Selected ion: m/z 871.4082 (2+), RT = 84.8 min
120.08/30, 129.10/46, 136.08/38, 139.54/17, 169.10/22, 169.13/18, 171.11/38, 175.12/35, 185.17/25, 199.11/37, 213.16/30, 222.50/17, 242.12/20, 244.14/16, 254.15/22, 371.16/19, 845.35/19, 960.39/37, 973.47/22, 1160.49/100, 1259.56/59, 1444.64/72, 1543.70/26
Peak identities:
175.12  y1 +R
845.35  y7
960.39  y8 +D
1160.49  y10 +TV
1259.56  y11 +V
1444.64  y13 +GQ
1543.70  y14 +V
199.11  b2 +TP
171.11  a2
254.15  int(PVG)
136.08  imm Y
Shortlist:
* TPVGQVTVDMMYGGMR	0.90
Mods: none
Precursor mass error: +1.2 ppm
Backbone bonds with an ion: 7 of 15
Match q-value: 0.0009
Order not fixed by the main ion series: T1-P2, G4-Q5, T7-V8, M10-M15

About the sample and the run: The peptides result from digestion with trypsin. The mass spectrometer was Q Exactive HF.